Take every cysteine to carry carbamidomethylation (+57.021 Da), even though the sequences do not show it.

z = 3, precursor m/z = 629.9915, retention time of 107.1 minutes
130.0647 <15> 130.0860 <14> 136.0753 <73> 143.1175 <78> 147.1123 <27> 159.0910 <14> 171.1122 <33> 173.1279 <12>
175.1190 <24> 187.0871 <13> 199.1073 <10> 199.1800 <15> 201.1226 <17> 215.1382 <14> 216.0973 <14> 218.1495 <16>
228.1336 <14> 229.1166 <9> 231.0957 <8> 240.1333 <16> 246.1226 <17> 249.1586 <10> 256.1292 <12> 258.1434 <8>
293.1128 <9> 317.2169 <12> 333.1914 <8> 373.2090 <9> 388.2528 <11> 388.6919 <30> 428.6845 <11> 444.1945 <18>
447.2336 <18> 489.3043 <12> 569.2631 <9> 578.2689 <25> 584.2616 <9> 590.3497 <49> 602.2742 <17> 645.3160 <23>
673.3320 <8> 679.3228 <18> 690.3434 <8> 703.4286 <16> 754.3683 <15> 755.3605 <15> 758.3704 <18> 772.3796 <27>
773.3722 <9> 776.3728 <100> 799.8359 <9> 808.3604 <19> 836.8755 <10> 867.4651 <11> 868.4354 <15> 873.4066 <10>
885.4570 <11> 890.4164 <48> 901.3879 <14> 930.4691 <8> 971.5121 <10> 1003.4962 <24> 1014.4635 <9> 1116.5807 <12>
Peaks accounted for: 147.1123 is y1; 333.1914 is y2; 447.2336 is y3; 578.2689 is y4; 679.3228 is y5; 776.3728 is y6; 388.6919 is y6^2+; 890.4164 is y7; 1003.4962 is y8; 1116.5807 is y9; 171.1122 is b2; 258.1434 is b3; 772.3796 is b8; 885.4570 is b9; 130.0860 is y1-17; 758.3704 is y6-18; 240.1333 is b3-18; 754.3683 is b8-18; 755.3605 is b8-17; 868.4354 is b9-17; 143.1175 is a2; 173.1279 is internal LS-28; 199.1073 is internal PT; 201.1226 is internal LS; 216.0973 is internal NT; 228.1336 is internal IN; 229.1166 is internal EV; 231.0957 is internal TE; 159.0910 is W immonium
Top candidate: GLSANTEVIINPTMNWK
Match probability: 99%
Close rivals: none found
PTMs: none | Chemical formula: C83H134N22O26S | Explained intensity: 55% | Backbone bonds with an ion: 11 of 16

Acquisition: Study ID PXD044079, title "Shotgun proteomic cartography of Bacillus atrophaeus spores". This sample is of Bacillus atrophaeus ATCC 9372 origin. Recorded for this sample: strain: ATCC 9372; material: spores; extract: SDS-PAGE single band, trypsin digest. Peptides were produced with trypsin as the protease. The spectra were recorded on Q Exactive HF.